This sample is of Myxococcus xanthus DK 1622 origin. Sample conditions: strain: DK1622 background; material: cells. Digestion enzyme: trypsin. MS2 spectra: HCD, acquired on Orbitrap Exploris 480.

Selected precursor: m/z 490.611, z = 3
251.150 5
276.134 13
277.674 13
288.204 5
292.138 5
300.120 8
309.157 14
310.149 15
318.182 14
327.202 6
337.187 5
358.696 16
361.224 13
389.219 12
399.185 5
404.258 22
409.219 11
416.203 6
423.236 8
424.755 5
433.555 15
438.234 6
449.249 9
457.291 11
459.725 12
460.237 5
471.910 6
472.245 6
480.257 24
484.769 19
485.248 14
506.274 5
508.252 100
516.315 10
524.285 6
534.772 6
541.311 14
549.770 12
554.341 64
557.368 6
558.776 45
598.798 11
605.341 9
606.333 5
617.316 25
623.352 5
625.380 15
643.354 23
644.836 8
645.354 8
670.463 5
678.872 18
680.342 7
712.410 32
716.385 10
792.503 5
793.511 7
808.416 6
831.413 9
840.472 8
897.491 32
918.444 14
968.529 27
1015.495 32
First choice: IAGFIAGQSAPPGKR (99%)
Formula: C66H108N20O18
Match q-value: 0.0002
Species: Myxococcus xanthus
Measured neutral mass: 1468.811 Da
Order not fixed by the main ion series: G3-F4, P12-R15
Assigned peaks:
mz,ion
276.134,int(AGF)
277.674,y5++
318.182,int(GFI)
361.224,a4
389.219,b4
449.249,y9++
457.291,y4
484.769,y10++
541.311,y11++
554.341,y5
606.333,y12-NH3++
625.380,y6
643.354,y13++
678.872,y14++
712.410,y7
840.472,y8
897.491,y9
968.529,y10